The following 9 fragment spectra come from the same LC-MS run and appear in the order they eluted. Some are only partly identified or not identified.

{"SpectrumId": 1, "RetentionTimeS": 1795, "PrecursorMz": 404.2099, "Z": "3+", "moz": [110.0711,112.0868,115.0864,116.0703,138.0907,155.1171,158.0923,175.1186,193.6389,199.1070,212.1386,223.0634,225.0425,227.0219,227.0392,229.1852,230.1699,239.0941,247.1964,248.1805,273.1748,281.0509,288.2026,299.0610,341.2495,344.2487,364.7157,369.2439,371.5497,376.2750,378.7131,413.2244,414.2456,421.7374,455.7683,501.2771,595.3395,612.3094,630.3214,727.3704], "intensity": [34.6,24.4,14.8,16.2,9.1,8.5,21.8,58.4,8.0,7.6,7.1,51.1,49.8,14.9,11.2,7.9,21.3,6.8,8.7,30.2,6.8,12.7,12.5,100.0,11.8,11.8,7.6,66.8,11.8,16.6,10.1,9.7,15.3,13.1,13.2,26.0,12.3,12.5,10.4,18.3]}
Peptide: [TMT6plex]-RPESGS[Phospho]IR (firm)
Modified residues: a TMT 6/10/11-plex tag on the N-terminus and phosphorylation on S6
Monoisotopic mass: 1209.6070 Da
Cleavages seen: 4 of 7
Measured neutral mass: 1209.608 Da
What each peak is:
175.12	y1
288.20	y2
193.64	b1++
378.71	b5++
158.09	y1-NH3
414.25	y4-H3PO4
501.28	y5-H3PO4
630.32	y6-H3PO4
727.37	y7-H3PO4
595.34	b3-NH3
413.22	b6-H3PO4++
371.55	precursor-H3PO4+++
112.09	imm. R-NH3
230.17	intact tag

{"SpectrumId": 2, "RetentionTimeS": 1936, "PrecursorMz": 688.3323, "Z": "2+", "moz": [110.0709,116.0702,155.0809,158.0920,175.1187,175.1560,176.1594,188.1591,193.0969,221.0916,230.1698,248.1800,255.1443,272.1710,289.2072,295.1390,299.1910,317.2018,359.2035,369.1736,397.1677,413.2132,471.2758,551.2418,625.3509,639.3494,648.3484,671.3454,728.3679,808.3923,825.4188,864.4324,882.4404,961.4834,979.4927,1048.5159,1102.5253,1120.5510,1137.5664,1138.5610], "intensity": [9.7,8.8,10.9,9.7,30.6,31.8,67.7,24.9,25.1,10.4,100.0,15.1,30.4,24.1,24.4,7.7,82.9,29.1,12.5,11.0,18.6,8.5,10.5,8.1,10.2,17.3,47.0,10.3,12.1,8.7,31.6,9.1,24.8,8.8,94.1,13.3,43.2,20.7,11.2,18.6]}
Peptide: [TMT6plex]-S[Phospho]PGPGPSQSPR (firm)
Modified residues: a TMT 6/10/11-plex tag on the N-terminus and phosphorylation on S1
Monoisotopic mass: 1374.6496 Da
Cleavages seen: 8 of 10
Measured neutral mass: 1374.650 Da
What each peak is:
175.12	y1
272.17	y2
359.20	y3
671.35	y6
728.37	y7
825.42	y8
413.21	y8++
882.44	y9
979.49	y10
397.17	b1
551.24	b3
158.09	y1-NH3
255.14	y2-NH3
808.39	y8-NH3
864.43	y9-H2O
961.48	y10-H2O
369.17	a1
230.17	intact tag

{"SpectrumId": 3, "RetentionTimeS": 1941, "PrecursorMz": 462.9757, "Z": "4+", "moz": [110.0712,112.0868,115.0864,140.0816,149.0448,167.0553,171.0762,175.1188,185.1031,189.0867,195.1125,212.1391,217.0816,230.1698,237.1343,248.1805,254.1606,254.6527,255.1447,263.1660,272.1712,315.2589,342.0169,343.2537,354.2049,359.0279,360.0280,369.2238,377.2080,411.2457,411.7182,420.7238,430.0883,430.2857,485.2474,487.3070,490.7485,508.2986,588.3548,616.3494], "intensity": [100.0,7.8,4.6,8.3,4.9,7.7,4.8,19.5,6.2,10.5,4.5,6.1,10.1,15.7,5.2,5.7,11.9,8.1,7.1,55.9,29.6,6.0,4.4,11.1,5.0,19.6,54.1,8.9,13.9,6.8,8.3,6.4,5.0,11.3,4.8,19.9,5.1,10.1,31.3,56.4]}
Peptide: [TMT6plex]-LSGEHSESST[Phospho]PRPR (fair); else [TMT6plex]-LSGEHSES[Phospho]STPRPR (speculative); else [TMT6plex]-LSGEHSESS[Phospho]TPRPR (speculative); else [TMT6plex]-LSGEHS[Phospho]ESSTPRPR (speculative)
Same sequence; the site is what is uncertain.
Measured neutral mass: 1847.874 Da
What each peak is (top candidate):
175.12	y1
272.17	y2
263.17	y4++
343.25	b1
430.29	b2
487.31	b3
616.35	b4
377.21	b5++
420.72	b6++
485.25	b7++
254.16	y2-H2O
255.14	y2-NH3
411.25	y3-NH3
508.30	y4-NH3
254.65	y4-NH3++
411.72	b6-H2O++
315.26	a1
588.35	a4
189.09	int(SE-CO)
217.08	int(SE)
110.07	imm. H
112.09	imm. R-NH3
230.17	intact tag

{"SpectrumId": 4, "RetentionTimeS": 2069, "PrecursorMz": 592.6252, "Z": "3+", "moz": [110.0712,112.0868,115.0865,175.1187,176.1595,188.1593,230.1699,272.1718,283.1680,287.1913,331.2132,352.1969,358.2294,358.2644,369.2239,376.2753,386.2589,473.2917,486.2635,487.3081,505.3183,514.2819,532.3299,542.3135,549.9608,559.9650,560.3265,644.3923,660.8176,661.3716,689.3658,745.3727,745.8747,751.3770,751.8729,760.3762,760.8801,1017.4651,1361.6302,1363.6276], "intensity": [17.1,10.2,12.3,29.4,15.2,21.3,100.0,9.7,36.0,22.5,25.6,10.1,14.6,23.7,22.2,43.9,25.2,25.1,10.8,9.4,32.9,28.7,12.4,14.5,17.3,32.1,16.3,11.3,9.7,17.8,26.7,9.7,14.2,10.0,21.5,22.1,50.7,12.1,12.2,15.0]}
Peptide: [TMT6plex]-GVSSES[Phospho]SGDREK[TMT6plex] (tentative); else [TMT6plex]-GVSSESS[Phospho]GDREK[TMT6plex] (tentative)
Same sequence; the site is what is uncertain.
Measured neutral mass: 1774.854 Da
What each peak is (top candidate):
376.28	y1
505.32	y2
331.21	y3++
287.19	b1
386.26	b2
473.29	b3
560.33	b4
689.37	b5
487.31	y2-H2O
644.39	y3-NH3
542.31	b4-H2O
1017.47	b9-H3PO4
358.26	a2
532.33	a4
661.37	a5
559.97	precursor-H3PO4+++
112.09	imm. R-NH3
230.17	intact tag

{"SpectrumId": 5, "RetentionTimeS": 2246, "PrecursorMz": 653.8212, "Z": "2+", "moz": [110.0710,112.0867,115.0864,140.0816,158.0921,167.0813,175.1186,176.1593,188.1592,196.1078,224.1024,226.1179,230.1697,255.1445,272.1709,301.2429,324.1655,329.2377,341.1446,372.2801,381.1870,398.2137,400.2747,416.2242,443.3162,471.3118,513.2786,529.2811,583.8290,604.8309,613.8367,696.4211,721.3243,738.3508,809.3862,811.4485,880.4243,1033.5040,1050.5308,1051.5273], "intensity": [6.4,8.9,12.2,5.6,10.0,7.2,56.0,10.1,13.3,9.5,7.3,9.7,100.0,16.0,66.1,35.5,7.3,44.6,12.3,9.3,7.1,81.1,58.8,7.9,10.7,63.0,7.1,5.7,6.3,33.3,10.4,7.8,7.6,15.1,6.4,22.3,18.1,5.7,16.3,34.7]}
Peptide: [TMT6plex]-VAAPQDGS[Phospho]PR (firm)
Modified residues: a TMT 6/10/11-plex tag on the N-terminus and phosphorylation on S8
Monoisotopic mass: 1305.6281 Da
Cleavages seen: 7 of 9
Measured neutral mass: 1305.628 Da
What each peak is:
175.12	y1
272.17	y2
329.24	b1
400.27	b2
471.31	b3
696.42	b5
811.45	b6
158.09	y1-NH3
255.14	y2-NH3
398.21	y4-H3PO4
738.35	y7-H3PO4
809.39	y8-H3PO4
880.42	y9-H3PO4
301.24	a1
372.28	a2
443.32	a3
604.83	precursor-H3PO4++
226.12	int(PQ)
341.14	int(PQD)
112.09	imm. R-NH3
230.17	intact tag

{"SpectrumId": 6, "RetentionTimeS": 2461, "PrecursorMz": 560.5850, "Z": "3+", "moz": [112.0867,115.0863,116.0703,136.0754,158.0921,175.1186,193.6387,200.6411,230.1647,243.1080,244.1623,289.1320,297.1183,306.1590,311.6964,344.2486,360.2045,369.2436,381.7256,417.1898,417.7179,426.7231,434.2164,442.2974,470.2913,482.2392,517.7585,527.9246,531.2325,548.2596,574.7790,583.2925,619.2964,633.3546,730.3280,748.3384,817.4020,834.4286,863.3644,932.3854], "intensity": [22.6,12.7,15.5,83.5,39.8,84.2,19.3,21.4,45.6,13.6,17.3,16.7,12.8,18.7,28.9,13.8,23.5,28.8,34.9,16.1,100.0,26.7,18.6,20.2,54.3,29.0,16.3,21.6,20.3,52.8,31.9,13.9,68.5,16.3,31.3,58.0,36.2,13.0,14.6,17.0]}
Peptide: [TMT6plex]-RTYS[Phospho]DEANQMR (firm)
Modified residues: a TMT 6/10/11-plex tag on the N-terminus and phosphorylation on S4
Monoisotopic mass: 1678.7337 Da
Cleavages seen: 9 of 10
Measured neutral mass: 1678.733 Da
What each peak is:
175.12	y1
306.16	y2
434.22	y3
548.26	y4
619.30	y5
748.34	y6
863.36	y7
193.64	b1++
244.16	b2++
531.23	b6++
158.09	y1-NH3
289.13	y2-NH3
417.19	y3-NH3
730.33	y6-H2O
932.39	y8-H3PO4
470.29	b2-NH3
633.35	b3-NH3
360.20	b4-H3PO4++
834.43	b5-H3PO4
417.72	b5-H3PO4++
482.24	b6-H3PO4++
517.76	b7-H3PO4++
574.78	b8-H3PO4++
527.92	precursor-H3PO4+++
243.11	int(NQ)
112.09	imm. R-NH3
136.08	imm. Y

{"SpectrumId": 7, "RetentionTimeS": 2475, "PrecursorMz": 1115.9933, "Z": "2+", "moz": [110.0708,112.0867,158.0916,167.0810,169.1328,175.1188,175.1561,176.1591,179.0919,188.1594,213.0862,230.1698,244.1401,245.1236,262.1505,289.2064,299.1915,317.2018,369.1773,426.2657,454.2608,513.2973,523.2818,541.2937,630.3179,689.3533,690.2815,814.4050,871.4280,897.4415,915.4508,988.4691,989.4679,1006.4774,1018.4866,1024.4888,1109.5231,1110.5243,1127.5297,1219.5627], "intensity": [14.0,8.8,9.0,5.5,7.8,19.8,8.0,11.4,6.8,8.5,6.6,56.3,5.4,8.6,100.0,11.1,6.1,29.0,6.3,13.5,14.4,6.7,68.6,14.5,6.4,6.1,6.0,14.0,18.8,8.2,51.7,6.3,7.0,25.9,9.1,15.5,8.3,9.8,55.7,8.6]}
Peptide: [TMT6plex]-SHSPSS[Phospho]PDPDTPSPVGDSR (tentative); else [TMT6plex]-SHSPS[Phospho]SPDPDTPSPVGDSR (tentative); else [TMT6plex]-SHS[Phospho]PSSPDPDTPSPVGDSR (speculative)
Same sequence; the site is what is uncertain.
Measured neutral mass: 2229.972 Da
What each peak is (top candidate):
175.12	y1
262.15	y2
630.32	y6
814.41	y8
915.45	y9
1127.53	y11
317.20	b1
454.26	b2
541.29	b3
158.09	y1-NH3
244.14	y2-H2O
245.12	y2-NH3
897.44	y9-H2O
1109.52	y11-H2O
523.28	b3-H2O
1006.48	b8-H3PO4
289.21	a1
426.27	a2
513.30	a3
213.09	int(PD)
369.18	int(PVGD)
110.07	imm. H
112.09	imm. R-NH3
230.17	intact tag
1110.52	y11-H2O 13C

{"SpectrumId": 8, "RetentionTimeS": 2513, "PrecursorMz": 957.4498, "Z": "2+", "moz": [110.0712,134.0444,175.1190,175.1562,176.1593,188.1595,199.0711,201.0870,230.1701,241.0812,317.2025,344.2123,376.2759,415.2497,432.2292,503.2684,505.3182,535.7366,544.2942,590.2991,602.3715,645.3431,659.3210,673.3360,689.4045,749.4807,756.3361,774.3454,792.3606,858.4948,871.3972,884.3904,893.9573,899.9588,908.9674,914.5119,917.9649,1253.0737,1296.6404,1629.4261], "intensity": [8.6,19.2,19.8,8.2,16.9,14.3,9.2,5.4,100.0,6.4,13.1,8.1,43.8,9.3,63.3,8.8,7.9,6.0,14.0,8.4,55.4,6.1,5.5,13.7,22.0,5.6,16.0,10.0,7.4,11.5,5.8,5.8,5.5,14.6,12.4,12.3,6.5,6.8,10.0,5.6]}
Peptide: [TMT6plex]-SDASS[Phospho]DQGPASPEK[TMT6plex] (good)
Modified residues: a TMT 6/10/11-plex tag on the N-terminus, phosphorylation on S5 and a TMT 6/10/11-plex tag on K14
Monoisotopic mass: 1912.8821 Da
Cleavages seen: 9 of 13
Measured neutral mass: 1912.885 Da
What each peak is:
376.28	y1
505.32	y2
602.37	y3
689.40	y4
914.51	y7
317.20	b1
432.23	b2
503.27	b3
590.30	b4
659.32	b5-H3PO4
774.35	b6-H3PO4
230.17	intact tag

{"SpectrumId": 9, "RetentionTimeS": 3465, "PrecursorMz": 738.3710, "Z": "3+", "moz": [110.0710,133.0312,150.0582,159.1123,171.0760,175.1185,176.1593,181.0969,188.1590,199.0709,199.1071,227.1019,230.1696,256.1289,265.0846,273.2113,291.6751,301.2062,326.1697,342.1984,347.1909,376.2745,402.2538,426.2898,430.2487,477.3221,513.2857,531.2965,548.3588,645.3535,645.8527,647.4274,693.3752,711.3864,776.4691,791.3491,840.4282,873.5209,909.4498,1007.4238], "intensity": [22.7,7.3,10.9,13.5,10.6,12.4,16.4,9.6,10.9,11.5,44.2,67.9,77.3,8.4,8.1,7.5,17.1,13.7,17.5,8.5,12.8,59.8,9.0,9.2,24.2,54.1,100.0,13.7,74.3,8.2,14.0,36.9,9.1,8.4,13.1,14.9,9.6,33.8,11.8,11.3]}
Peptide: [TMT6plex]-AET[Phospho]PTESVSEPEVATK[TMT6plex] (fair); else [TMT6plex]-AETPT[Phospho]ESVSEPEVATK[TMT6plex] (speculative)
Same sequence; the site is what is uncertain.
Measured neutral mass: 2212.091 Da
What each peak is (top candidate):
376.27	y1
477.32	y2
548.36	y3
647.43	y4
776.47	y5
873.52	y6
301.21	b1
430.25	b2
513.29	b3-H3PO4
711.39	b5-H3PO4
791.35	b5-H2O
840.43	b6-H3PO4
1007.42	b7-H2O
273.21	a1
402.25	a2
181.10	int(PT-H2O)
199.11	int(PT)
227.10	int(EP)
326.17	int(PEV)
230.17	intact tag

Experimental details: The specimen is from Homo sapiens. Four biliary tract cancer cell lines were treated with the LAT1-specific inhibitor JPH203 to examine changes in protein expression and phosphorylation signalling. Treated and control samples of each cell line were labelled with tandem mass tags and analysed as whole proteome and as IMAC-enriched phosphoproteome, each labelled set split into several fractions. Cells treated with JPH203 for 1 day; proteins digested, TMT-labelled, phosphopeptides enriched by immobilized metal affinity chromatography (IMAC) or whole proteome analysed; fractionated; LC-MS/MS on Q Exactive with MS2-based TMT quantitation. Sample conditions: strain: KKU-100; material: biliary tract cancer cells; extract: IMAC phosphopeptide enrichment. The peptides come from proteins digested with trypsin. Instrument | Q Exactive.